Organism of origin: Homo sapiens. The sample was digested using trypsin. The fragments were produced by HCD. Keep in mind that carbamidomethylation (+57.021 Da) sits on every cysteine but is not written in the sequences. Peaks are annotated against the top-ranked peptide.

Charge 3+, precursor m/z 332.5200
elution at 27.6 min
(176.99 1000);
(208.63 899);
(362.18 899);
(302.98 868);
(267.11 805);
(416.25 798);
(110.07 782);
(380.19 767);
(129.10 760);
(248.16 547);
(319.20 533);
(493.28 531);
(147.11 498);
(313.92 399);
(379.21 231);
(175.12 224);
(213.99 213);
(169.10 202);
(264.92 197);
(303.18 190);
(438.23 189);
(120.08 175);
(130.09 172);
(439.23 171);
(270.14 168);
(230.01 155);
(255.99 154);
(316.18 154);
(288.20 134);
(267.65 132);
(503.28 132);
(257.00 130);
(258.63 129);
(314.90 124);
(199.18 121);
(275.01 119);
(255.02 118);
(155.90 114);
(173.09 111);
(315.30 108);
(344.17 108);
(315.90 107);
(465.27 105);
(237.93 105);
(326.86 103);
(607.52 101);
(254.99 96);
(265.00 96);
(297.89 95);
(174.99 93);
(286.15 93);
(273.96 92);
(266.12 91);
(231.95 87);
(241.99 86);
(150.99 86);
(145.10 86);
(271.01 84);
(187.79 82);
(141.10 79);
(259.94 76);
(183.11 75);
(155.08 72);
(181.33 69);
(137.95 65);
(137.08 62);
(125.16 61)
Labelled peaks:
- y(1), 147.11
- y(2), 248.16
- y(3), 319.20
- y(4), 416.25
- y(4)(2+), 208.63
- y(5), 503.28
- b(2), 267.11
- b(3), 380.19
- b(4), 493.28
- y(1)-H2O, 129.10
- y(1)-NH3, 130.09
- b(3)-H2O, 362.18
- internal-PA-CO, 141.10
- internal-AT-CO, 145.10
- internal-AT-H2O, 155.08
- internal-PA, 169.10
- internal-AT, 173.09
- internal-PAT, 270.14
- imm H, 110.07
Sequences that fit: {"HQ[+0.9840]LLSPATK": "99%"}
Mods: deamidation on Q2 | Molecular formula: C44H74N12O14 | Theoretical neutral mass: 994.5447 Da | Share of listed intensity explained: 54% | Protein match: Interleukin-1 receptor type 1 (IL1R1, P14778) | Organism: Homo sapiens